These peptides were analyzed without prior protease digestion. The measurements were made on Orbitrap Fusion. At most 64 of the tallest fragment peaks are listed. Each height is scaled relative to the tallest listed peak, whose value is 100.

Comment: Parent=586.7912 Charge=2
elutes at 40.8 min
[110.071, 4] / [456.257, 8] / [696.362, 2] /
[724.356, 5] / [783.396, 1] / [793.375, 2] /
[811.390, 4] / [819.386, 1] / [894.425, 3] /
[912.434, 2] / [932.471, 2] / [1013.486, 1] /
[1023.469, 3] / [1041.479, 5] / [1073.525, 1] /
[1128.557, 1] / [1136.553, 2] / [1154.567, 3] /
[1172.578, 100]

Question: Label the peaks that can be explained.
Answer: 456.257 = b4, 724.356 = b6, 811.390 = b7, 912.434 = b8, 1041.479 = b9, 793.375 = b7-H2O, 894.425 = b8-H2O, 1023.469 = b9-H2O, 696.362 = a6, 783.396 = a7, 1013.486 = a9, 1172.578 = prec, 110.071 = Imm-H

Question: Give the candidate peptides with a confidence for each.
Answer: RLADMHSTEI (99%)